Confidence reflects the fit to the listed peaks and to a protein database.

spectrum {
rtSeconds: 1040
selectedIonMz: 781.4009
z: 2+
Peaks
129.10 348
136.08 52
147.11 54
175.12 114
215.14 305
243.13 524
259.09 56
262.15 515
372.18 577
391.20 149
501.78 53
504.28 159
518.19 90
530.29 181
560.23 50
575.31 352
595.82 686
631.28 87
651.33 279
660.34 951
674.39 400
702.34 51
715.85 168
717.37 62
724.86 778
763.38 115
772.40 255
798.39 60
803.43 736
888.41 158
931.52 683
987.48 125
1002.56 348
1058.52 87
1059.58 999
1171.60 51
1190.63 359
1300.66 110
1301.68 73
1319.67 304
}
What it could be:
- IEEMGAKEVAIESR, probability 99%
Precursor mass error: +3.5 ppm; Organism: Methanococcus maripaludis; Precursor neutral mass: 1560.787 Da; Order taken from the database: none
What each peak is: 175.12: y1 | 215.14: a2 | 243.13: b2 | 259.09: internal EE | 262.15: y2 | 372.18: b3 | 391.20: y3 | 501.78: y9++ | 504.28: y4 | 530.29: y10++ | 560.23: b5 | 575.31: y5 | 595.82: y11++ | 631.28: b6 | 651.33: y12-H2O++ | 660.34: y12++ | 674.39: y6 | 715.85: y13-H2O++ | 724.86: y13++ | 772.40: precursor-H2O++ | 803.43: y7 | 888.41: b8 | 931.52: y8 | 987.48: b9 | 1002.56: y9 | 1058.52: b10 | 1059.58: y10 | 1171.60: b11 | 1190.63: y11 | 1300.66: b12 | 1319.67: y12

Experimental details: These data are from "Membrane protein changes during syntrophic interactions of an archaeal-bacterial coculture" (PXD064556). Organisms in this study: Nitratidesulfovibrio vulgaris str. Hildenborough and Methanococcus maripaludis S2. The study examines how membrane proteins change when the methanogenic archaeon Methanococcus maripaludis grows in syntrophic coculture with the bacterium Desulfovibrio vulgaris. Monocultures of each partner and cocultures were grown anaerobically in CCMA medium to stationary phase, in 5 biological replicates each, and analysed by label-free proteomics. The sample: treatment: monoculture; material: whole cells; medium: CCMA medium, anaerobic, 37 °C; time: stationary phase. The peptides result from digestion with trypsin. Spectra from Orbitrap Exploris 480, fragmentation method HCD.